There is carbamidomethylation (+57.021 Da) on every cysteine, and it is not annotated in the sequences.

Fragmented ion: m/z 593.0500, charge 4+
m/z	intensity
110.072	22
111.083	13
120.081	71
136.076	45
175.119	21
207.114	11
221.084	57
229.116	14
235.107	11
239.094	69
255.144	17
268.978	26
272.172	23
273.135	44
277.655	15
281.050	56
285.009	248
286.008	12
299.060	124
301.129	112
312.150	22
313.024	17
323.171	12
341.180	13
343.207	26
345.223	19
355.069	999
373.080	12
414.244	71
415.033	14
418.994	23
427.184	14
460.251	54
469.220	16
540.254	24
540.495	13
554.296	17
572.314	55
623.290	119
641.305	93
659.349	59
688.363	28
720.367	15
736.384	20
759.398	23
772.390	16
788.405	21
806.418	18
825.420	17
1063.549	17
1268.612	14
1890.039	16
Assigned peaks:
175.119: y1 +R
272.172: y2 +P
343.207: y3 +A
414.244: y4 +A
572.314: y6 +GT
659.349: y7 +S
806.418: y8 +F
460.251: y9^2 +I
1063.549: y11 +GS
772.390: y16^2
301.129: b2 +HY
469.220: b4 +PA
540.254: b5 +A
641.305: b6 +T
825.420: b8 +LA
255.144: y2-NH3
554.296: y6-H2O
277.655: y6-H2O^2
788.405: y8-H2O
623.290: b6-H2O
312.150: b6-H2O^2
736.384: b7-H2O
273.135: a2
341.180: PAAT internal
110.072: immonium H
120.081: immonium F
136.076: immonium Y
Peptide call: HYPAATLAGAQSHGSIFSGTAAPR isolated at M+1
Probability correct: 0.90
Modifications: none
Elemental formula: C104H158N32O32
Matched intensity: 36%
Stretches of unproven order: H1-Y2, P3-A4, L7-A8, G9-H13, G14-S15, G19-T20

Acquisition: The analysed material came from Homo sapiens. The fragmentation method was HCD.